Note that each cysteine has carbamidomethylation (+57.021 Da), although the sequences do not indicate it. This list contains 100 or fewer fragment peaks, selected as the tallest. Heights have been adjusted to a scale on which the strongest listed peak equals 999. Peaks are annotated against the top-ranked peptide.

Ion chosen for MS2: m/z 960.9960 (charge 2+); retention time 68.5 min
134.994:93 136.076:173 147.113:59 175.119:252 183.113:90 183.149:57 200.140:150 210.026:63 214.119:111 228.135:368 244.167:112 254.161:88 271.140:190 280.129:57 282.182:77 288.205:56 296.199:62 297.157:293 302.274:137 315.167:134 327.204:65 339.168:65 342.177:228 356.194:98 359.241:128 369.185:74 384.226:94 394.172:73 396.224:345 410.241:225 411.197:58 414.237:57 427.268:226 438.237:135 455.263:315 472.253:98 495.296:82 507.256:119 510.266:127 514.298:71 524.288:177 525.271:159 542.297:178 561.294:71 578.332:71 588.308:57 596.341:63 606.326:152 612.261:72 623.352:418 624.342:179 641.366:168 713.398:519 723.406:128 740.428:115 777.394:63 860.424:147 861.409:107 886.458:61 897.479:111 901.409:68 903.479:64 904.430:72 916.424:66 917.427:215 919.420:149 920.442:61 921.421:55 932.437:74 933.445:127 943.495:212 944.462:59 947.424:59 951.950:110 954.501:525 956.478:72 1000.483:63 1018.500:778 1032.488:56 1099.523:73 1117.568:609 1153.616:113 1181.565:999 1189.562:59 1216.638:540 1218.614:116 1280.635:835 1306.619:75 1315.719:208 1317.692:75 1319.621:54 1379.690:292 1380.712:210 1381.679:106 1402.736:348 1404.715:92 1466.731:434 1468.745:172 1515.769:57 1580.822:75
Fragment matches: y1 (175.119), y2 (288.205), y3 (359.241), y6 (713.398), y7 (860.424), y9 (1018.500), y10 (1181.565), y11 (1280.635), y12 (1379.690), y13 (1466.731), b3 (228.135), b4 (342.177), b5 (455.263), b6 (542.297), b7 (641.366), b8 (740.428), y8-CH4SO (897.479), y8-NH3 (944.462), y9-CH4SO (954.501), y9-H2O (1000.483), y10-CH4SO (1117.568), y11-CH4SO (1216.638), y13-CH4SO (1402.736), b5-NH3 (438.237), b6-H2O (524.288), b6-NH3 (525.271), b7-H2O (623.352), b7-NH3 (624.342), b8-NH3 (723.406), b9-NH3 (886.458), b10-NH3 (943.495), a3 (200.140), a5 (427.268), a6 (514.298), int(VN) (214.119), int(GVN) (271.140), int(NLS-H2O) (297.157), int(NLS) (315.167), int(VNL) (327.204), int(GVNL) (384.226), int(VNLS) (414.237), immonium Y (136.076)
Leading candidate: AGVNLSVVYGTM[Oxidation]PQEALR [99%]
Error: -0.0 ppm; Intensity explained: 66%; Backbone bonds with an ion: 12 of 17; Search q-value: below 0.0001; Source protein: coproporphyrinogen oxidase (CPX1, D7FL60); Residues: 135-152; Taxon: Ectocarpus siliculosus; Precursor neutral mass: 1919.977 Da

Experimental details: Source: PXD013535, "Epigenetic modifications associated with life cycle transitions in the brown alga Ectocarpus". Species: Ectocarpus siliculosus. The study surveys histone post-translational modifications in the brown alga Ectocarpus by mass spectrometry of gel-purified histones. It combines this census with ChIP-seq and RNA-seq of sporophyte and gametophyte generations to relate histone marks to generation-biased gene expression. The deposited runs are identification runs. Digest: trypsin. Instrument: Q Exactive HF-X; fragmentation: HCD.